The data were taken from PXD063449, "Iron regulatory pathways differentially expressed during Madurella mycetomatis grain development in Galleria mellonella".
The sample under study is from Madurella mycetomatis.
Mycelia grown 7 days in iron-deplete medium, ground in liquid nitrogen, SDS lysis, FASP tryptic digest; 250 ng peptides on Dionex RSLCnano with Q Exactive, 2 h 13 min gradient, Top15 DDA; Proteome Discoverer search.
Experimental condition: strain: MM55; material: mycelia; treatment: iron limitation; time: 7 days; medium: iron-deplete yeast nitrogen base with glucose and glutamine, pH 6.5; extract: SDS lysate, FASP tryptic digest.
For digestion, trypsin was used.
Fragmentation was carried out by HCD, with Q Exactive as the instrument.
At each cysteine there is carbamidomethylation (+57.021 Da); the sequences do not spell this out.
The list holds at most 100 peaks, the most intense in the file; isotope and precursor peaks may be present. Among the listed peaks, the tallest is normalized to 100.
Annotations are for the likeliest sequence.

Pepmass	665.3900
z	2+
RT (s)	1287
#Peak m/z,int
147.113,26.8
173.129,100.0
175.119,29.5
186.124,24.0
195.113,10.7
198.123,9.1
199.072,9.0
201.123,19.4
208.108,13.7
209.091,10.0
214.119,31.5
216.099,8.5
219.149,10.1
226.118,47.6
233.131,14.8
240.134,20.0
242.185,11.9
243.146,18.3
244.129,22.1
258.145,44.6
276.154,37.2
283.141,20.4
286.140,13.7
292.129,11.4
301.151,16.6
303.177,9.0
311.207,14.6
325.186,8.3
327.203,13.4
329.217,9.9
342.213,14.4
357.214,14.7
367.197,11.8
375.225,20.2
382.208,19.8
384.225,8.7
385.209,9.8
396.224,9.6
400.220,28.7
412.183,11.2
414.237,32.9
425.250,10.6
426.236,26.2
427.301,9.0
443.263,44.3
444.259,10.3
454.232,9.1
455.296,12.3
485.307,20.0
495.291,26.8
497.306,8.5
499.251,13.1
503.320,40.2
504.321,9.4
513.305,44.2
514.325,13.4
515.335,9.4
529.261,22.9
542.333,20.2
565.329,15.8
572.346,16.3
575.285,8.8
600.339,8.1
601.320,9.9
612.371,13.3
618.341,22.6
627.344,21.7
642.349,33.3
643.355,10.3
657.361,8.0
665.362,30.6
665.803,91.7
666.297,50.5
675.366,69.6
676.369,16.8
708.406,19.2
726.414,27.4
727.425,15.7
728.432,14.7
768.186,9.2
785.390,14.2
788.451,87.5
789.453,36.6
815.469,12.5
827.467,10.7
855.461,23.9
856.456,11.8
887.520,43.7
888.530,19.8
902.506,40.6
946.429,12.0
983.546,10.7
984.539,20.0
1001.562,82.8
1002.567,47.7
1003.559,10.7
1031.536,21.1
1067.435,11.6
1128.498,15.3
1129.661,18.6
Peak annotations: y1 147.113, y2 276.154, y3 375.225, y4 503.320, y5 618.341, y6 675.366, y7 788.451, y8 887.520, y8(2+) 444.259, y9 1001.562, y10 1129.661, y10(2+) 565.329, b2 201.123, b3 329.217, b4 443.263, b5 542.333, b8 827.467, b8(2+) 414.237, y2-H2O 258.145, y3-H2O 357.214, y4-H2O 485.307, y5-H2O 600.339, y5-NH3 601.320, y6-H2O 657.361, y9-H2O 983.546, y9-NH3 984.539, b3-H2O 311.207, b4-H2O 425.250, b4-NH3 426.236, a2 173.129, int NV-CO 186.124, int NV 214.119, int LK 242.185, int KN 243.146, int DK 244.129, int LGD 286.140, int GDK 301.151, int NVL 327.203, int KNV 342.213, int NVLG 384.225, int VLGD 385.209, int GDKV 400.220, int LKNV 455.296, y4+i 504.321, y6+i 676.369, y7+i 789.453, y8+i 888.530, y9+i 1002.567
Best hit: SLKNVLGDKVEK
How sure: 99%
Could also be: nothing close
Modifications: none; Elemental formula: C58H104N16O19; Theoretical neutral mass: 1328.7664 Da; Precursor mass error: -0.7 ppm; Matched intensity: 56%; Bonds covered: 10 of 11; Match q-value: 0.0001; Residues whose order the peaks leave open: S1-L2